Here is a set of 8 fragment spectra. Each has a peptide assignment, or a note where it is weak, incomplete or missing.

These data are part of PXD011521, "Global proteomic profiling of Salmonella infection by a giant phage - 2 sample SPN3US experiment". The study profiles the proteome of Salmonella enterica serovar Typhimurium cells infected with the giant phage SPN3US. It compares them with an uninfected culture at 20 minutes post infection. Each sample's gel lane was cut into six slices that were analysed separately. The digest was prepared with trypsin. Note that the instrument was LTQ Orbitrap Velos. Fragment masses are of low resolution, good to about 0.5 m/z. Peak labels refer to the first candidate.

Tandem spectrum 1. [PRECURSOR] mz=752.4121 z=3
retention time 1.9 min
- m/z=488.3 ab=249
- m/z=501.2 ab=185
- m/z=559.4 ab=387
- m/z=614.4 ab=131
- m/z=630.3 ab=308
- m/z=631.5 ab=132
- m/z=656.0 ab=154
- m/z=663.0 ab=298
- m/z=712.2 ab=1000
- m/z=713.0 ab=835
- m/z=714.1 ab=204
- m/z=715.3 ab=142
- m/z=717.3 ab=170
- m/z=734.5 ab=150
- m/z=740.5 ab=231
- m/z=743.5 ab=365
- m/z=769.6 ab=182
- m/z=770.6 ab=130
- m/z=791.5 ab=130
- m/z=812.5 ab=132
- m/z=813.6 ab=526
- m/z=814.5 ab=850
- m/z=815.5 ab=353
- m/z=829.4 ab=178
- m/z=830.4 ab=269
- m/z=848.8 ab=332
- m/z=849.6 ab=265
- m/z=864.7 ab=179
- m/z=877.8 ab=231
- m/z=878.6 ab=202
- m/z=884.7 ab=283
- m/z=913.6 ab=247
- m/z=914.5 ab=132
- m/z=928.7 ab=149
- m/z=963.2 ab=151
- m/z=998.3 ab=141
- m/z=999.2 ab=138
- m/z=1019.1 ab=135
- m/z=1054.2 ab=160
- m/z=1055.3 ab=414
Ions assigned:
- 814.5: y8
- 813.6: b16++
- 1055.3: b21++
- 559.4: y5
- 743.5: y7
- 815.5: y8 M+1
- 848.8: b17++
- 630.3: y6
- 663.0: b13-H2O++
- 884.7: b18++
- 488.3: y4
- 913.6: y9
- 501.2: b5
- 829.4: b8
- 963.2: y19++
- 631.5: y6 M+1
- 914.5: y9 M+1
- 614.4: b6
Proposed sequence: AC[Carbamidomethyl]VGIITNPVN[Deamidated]TTVAIAAEVLK
Estimated confidence: 50%
Alternatives: AC[Carbamidomethyl]VGIITN[Deamidated]PVNTTVAIAAEVLK, 40%

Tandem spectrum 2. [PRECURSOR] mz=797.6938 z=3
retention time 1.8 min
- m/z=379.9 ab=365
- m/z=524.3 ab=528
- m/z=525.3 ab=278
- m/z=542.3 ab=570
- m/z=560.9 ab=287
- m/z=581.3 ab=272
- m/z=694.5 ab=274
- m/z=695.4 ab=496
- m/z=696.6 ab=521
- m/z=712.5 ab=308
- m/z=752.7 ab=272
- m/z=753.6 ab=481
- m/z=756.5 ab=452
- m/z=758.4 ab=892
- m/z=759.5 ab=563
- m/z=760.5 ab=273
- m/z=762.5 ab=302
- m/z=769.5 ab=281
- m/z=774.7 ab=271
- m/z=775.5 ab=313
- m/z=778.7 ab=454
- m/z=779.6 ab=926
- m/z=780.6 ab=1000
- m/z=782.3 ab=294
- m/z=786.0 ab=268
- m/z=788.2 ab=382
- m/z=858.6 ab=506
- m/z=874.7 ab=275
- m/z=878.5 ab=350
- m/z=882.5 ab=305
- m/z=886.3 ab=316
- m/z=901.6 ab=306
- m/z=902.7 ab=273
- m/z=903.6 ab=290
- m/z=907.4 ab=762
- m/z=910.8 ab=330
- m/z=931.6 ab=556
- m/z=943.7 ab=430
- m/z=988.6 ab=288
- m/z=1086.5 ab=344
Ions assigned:
- 758.4: b7
- 759.5: b7 M+1
- 696.6: y11++
- 1086.5: y8
- 901.6: y6
- 903.6: b16++
- 988.6: y16++
- 752.7: y12++
Proposed sequence: GETQINDQ[Deamidated]LTGFGQWEYEFK
Estimated confidence: 20%
Alternatives: GETQINDQLTGFGQ[Deamidated]WEYEFK, 15%; GETQIN[Deamidated]DQLTGFGQWEYEFK, 10%; GETQ[Deamidated]INDQLTGFGQWEYEFK, 5%

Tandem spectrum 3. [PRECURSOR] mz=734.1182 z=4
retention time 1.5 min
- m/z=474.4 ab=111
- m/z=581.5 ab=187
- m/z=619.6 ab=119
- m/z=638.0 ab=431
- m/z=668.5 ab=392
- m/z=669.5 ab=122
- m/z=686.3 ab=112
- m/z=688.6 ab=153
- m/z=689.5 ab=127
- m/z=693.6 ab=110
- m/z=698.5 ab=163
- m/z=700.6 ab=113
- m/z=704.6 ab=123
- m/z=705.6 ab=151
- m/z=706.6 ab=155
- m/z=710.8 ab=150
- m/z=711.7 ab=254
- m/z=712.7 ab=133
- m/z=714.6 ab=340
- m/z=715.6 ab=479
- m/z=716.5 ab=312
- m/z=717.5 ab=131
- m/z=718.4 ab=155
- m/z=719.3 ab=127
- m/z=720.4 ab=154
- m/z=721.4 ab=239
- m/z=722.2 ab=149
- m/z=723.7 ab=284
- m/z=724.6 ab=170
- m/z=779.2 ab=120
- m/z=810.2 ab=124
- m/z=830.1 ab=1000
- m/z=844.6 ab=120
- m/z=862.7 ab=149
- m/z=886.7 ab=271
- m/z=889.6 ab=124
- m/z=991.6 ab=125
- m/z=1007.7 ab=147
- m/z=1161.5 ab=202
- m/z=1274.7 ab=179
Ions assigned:
- 830.1: y15++
- 638.0: b12++
- 668.5: y5
- 714.6: b14++
- 886.7: y16++
- 1161.5: b11
- 1274.7: b12
- 669.5: y5 M+1
- 779.2: b15++
- 686.3: b13++
Proposed sequence: VALFSTGDELQLPGQPLEAGQIYDTNR at M+1
Estimated confidence: 45%
Alternatives: VALFSTGDELQLPGQPLEAGQIYDTN[Deamidated]R, 5%

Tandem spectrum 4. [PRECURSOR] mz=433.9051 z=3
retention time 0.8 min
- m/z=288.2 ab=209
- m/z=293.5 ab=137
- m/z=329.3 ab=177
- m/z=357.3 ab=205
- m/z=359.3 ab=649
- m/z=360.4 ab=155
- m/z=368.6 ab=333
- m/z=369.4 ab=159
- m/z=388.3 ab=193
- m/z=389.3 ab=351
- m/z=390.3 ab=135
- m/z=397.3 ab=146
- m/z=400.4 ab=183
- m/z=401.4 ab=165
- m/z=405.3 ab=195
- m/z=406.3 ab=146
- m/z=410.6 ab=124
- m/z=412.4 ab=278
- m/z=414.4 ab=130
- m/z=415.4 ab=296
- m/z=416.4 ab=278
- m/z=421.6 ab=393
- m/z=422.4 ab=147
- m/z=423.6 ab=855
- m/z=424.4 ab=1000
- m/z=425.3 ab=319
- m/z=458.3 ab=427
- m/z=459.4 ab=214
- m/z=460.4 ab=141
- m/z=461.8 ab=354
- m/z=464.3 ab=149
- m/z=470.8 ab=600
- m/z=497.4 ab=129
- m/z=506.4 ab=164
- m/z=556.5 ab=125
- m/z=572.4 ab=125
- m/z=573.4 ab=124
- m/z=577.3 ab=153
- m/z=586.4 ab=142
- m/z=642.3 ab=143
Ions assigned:
- 359.3: y3
- 470.8: b9++
- 458.3: y4
- 421.6: b8++
- 461.8: b9-H2O++
- 288.2: y2
- 357.3: b7++
- 400.4: y8++
- 329.3: y6++
- 506.4: b10++
- 360.4: y3 M+1
- 464.3: y9++
- 642.3: b6
- 586.4: y5
Proposed sequence: EIEQAAAQVALR at M+1
Estimated confidence: 99%
Mods: none

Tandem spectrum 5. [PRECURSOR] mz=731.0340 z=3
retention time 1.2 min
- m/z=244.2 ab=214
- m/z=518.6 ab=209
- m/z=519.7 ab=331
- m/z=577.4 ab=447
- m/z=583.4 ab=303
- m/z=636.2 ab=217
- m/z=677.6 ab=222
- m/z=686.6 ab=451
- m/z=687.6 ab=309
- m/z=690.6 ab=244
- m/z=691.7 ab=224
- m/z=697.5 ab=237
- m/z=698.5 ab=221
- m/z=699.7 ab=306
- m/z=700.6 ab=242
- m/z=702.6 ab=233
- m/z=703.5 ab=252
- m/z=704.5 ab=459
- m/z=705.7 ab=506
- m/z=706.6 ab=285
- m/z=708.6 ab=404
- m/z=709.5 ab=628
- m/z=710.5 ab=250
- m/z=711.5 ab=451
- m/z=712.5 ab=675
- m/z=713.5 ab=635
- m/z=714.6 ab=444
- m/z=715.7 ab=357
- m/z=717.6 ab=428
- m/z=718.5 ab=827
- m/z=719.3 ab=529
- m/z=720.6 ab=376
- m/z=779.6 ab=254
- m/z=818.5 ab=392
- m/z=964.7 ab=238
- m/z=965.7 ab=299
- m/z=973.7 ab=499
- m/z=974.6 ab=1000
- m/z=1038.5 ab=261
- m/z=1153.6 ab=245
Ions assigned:
- 974.6: b17++
- 577.4: y9++ or b11++
- 519.7: b10++ or y8++
- 583.4: b5
- 965.7: b17-H2O++
- 1038.5: y8
- 779.6: b7
- 1153.6: b11 or y9
- 244.2: y2
Proposed sequence: RLVITPVDGSDP[Oxidation]YEEM[Oxidation]IPK
Estimated confidence: 35%

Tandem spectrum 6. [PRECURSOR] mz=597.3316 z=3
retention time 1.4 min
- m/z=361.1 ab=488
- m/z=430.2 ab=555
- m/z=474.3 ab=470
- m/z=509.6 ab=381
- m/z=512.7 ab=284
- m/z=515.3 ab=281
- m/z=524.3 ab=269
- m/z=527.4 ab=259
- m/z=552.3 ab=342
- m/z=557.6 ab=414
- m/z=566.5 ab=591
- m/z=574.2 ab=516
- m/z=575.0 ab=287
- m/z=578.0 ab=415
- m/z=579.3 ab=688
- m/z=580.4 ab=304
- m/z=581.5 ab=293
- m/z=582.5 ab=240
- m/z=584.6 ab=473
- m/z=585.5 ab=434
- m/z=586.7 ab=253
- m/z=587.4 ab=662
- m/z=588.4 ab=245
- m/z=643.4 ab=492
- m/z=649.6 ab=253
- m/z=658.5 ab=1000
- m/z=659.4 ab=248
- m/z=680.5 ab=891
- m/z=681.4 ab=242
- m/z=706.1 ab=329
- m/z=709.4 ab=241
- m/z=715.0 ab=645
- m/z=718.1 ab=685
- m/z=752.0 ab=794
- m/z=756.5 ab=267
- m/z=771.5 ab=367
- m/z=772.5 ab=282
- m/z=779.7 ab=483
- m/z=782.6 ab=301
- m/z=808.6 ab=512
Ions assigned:
- 752.0: b14++
- 718.1: y13++
- 574.2: b11++
- 808.6: b15++
- 643.4: y5
- 782.6: y14++
- 515.3: y4
- 524.3: b5
- 756.5: y6
Proposed sequence: [Acetyl]-LAEPAPVGEQLQNILR
Estimated confidence: 35%

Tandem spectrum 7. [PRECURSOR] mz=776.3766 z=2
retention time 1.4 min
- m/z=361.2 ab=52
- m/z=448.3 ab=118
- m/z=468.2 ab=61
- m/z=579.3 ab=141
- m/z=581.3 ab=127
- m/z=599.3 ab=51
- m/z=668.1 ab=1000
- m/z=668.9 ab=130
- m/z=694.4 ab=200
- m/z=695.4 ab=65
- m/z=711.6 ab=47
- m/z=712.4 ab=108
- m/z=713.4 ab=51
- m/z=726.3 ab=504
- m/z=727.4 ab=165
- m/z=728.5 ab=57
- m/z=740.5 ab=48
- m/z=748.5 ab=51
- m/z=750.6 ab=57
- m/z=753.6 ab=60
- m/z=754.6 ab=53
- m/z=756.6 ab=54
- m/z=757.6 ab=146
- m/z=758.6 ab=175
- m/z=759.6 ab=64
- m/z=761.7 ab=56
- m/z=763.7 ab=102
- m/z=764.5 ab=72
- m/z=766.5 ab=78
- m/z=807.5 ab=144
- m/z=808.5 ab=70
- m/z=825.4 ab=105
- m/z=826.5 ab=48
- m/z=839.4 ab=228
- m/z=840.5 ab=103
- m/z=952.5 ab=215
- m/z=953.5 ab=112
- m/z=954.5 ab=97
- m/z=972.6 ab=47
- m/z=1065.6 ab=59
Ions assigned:
- 668.1: y12++
- 726.3: y6
- 839.4: y7
- 952.5: y8
- 694.4: b7-H2O
- 727.4: y6 M+1
- 807.5: b8-H2O
- 579.3: y5
- 581.3: b6-H2O
- 448.3: y4
- 953.5: y8 M+1
- 712.4: b7
- 825.4: b8
- 840.5: y7 M+1
- 695.4: b7-H2O M+1
- 468.2: b5-H2O
- 1065.6: y9
- 361.2: y3
- 599.3: b6
- 713.4: b7 M+1
- 826.5: b8 M+1
- 972.6: b9
- 711.6: y13++
Proposed sequence: ESPGDILIFMSGER at M+1
Estimated confidence: 99%
Mods: none

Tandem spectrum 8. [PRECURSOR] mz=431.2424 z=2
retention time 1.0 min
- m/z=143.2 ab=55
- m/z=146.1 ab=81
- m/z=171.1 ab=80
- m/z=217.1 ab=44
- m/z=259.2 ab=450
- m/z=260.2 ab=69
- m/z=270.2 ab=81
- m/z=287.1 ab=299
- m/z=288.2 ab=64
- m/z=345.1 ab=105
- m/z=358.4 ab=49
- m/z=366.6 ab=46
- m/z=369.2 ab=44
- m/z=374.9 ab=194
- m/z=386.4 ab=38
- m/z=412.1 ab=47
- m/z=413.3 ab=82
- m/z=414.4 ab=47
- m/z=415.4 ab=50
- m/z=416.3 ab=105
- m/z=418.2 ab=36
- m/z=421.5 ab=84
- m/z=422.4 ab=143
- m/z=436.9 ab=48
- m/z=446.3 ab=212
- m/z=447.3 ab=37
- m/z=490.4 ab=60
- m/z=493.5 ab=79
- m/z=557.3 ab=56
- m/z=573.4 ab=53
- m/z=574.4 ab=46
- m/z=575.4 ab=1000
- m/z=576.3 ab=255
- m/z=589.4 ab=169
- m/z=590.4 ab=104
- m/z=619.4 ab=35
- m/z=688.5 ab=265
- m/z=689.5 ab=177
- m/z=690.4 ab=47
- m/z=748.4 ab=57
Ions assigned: none made
Proposed sequence: unidentified